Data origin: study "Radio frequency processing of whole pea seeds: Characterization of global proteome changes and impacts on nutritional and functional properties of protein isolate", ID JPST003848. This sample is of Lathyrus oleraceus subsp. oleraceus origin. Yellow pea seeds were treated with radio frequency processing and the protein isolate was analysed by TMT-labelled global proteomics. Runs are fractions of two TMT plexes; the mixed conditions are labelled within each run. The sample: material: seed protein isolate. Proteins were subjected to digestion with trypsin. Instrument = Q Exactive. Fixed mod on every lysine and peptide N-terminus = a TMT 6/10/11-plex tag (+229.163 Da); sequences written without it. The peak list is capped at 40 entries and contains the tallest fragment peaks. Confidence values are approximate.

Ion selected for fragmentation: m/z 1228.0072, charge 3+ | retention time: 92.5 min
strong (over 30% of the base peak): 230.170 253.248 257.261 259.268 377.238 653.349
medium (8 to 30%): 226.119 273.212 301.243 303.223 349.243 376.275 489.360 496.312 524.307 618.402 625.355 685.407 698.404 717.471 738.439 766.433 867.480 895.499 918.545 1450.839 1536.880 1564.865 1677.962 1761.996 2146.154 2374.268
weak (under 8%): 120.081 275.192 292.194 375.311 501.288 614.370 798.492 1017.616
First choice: unassigned
Measured neutral mass: 3681.000 Da